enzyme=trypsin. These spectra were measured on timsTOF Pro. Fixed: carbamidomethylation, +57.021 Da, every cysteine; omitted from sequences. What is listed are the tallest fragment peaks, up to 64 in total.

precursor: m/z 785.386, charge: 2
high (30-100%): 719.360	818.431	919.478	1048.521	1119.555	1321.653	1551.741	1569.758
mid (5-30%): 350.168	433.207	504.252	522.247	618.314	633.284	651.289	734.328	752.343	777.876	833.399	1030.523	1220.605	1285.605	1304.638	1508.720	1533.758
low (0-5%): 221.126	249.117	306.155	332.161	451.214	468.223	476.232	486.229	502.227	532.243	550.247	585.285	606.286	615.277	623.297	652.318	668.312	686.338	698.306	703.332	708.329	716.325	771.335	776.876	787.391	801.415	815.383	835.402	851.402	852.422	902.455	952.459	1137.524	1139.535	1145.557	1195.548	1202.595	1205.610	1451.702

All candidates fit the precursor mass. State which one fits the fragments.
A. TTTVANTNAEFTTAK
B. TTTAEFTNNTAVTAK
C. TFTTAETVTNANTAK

C fits best. How many b and y ions does each candidate match? 0 for A, 4 for B and 16 for C.

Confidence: 99%
Fragment ions: precursor (1569.758), y7 (719.360), y10 (1048.521), y9 (919.478), y13 (1321.653), y8 (818.431), y11 (1119.555), y12 (1220.605), b4-18 (433.207), b6-18 (633.284), b7-18 (734.328), b6 (651.289), y13-17 (1304.638), b8-18 (833.399), b5 (522.247), y6 (618.314), b3 (350.168), y10-18 (1030.523), b7 (752.343), b8 (851.402), a2 (221.126), precursor-17^2 (776.876), y13-18^2 (652.318), y12-18 (1202.595), b3-18 (332.161), y14-17 (1451.702), y9-17 (902.455), a6 (623.297), b4 (451.214), b2 (249.117), b11 (1137.524), b9 (952.459), y8-17 (801.415)